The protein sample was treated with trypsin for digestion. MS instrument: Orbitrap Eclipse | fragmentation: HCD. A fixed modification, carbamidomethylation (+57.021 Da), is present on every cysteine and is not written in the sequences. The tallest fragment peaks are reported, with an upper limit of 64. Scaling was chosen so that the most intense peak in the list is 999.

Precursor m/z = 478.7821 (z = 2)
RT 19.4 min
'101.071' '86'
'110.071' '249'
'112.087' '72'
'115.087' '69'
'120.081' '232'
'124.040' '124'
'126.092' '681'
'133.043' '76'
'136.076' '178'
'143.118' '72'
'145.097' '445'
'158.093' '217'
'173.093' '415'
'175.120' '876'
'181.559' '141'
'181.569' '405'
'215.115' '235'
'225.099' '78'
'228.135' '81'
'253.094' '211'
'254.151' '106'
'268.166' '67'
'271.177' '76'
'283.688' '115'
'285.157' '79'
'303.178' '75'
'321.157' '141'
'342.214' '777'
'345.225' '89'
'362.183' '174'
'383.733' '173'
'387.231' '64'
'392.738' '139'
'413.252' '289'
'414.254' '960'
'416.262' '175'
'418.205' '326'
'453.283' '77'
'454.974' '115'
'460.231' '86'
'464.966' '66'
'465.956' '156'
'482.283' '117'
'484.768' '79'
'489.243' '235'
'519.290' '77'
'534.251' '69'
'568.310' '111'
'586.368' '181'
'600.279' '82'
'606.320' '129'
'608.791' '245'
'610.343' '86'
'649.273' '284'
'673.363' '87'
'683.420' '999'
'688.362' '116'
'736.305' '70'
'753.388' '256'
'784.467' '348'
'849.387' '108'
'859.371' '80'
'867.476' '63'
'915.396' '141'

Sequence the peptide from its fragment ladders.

Charge 2+ and m/z 478.7821 put the neutral mass of the precursor at 955.550 Da.

The y series goes from the C-terminus, and its starting value is water plus a proton (19.018):
y1 175.120: +156.102 = R
y2 303.178: +128.058 = Q
y3 416.262: +113.084 = L/I
y? 586.368: +170.106 = a gap that fits A + V, or G + L/I (order open)
y? 683.420: +97.052 = P
y? 784.467: +101.047 = T
The whole peptide (MH+) lies 172.09 above the last y ion, matching a gap that fits A + T (order open)

Together the steps give {172.09}TP{170.106}LQR, with each open stretch written as its mass. Each L may be isoleucine.

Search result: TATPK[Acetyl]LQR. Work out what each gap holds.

172.09 Da is TA, whose residues add up to 172.085.
170.106 Da is K[Acetyl], whose residues add up to 170.106.
Calculated mass 955.545 Da; observed 955.550 Da.

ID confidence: 0.99
Peak identities:
101.071  Imm-Q
112.087  Imm-R-NH3
126.092  Imm-K(ac)-NH3
143.118  Imm-K(ac)
145.097  a2
158.093  y1-NH3
173.093  b2
175.120  y1
303.178  y2
342.214  y5^2
383.733  y6-H2O^2
392.738  y6^2
416.262  y3
586.368  y4
683.420  y5
784.467  y6